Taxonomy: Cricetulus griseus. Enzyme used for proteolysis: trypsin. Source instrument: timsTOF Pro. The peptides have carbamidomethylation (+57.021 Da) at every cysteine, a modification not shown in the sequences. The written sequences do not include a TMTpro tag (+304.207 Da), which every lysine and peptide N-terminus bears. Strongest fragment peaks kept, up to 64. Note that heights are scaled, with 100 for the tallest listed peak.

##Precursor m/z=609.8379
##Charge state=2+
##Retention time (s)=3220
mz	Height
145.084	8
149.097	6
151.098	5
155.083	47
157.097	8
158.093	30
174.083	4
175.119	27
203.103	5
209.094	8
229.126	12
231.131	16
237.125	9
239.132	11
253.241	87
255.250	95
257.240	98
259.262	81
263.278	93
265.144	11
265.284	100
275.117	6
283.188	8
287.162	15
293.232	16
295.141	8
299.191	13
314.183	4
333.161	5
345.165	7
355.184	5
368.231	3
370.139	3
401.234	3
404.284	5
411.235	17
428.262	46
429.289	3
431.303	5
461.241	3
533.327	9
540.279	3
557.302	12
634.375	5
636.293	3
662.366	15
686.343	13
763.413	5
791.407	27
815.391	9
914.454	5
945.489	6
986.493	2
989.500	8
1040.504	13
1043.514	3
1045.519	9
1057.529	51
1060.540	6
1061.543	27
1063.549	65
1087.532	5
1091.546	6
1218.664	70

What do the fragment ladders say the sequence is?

The precursor at m/z 609.8379 with charge 2+ has a neutral mass of 1217.661 Da.

From the C-terminus, the y series, with water plus one proton (19.018) as its origin:
y1 175.119: +156.101 = R
y 428.262: +253.143 = a gap, perhaps P + R
y 557.302: +129.040 = E
y 686.343: +129.041 = E
y 815.391: +129.048 = E
MH+ exceeds the last y ion by 403.28, corresponding to V with the terminal +304.21

b series | from N-terminus | start H+ (1.007):
b1 404.284: +403.277 = V with the terminal +304.21
b2 533.327: +129.043 = E
b3 662.366: +129.039 = E
b4 791.407: +129.041 = E
b6 945.489: +154.082 = a gap, perhaps G + P
The whole peptide (MH+ - H2O) lies 255.17 above the last b ion, matching a gap, perhaps R + V

Joining the ladders at b 945.489 and y 175.119: 99.07 = V

So far the sequence reads VEEE<gap 154.082>VR, with masses in place of the unread parts.

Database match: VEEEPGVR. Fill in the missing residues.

The gap of 154.082 is PG, calculated 154.074.
The whole peptide comes to 1217.658 Da, against 1217.661 measured.

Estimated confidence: firm, 99%
Marked peaks: 158.09 y1-NH3; 175.12 y1; 314.18 y3-NH3; 404.28 b1; 411.24 y4-NH3; 428.26 y4; 533.33 b2; 540.28 y5-NH3; 557.30 y5; 634.38 a3; 662.37 b3; 686.34 y6; 763.41 a4; 791.41 b4; 815.39 y7; 945.49 b6; 1218.66 precursor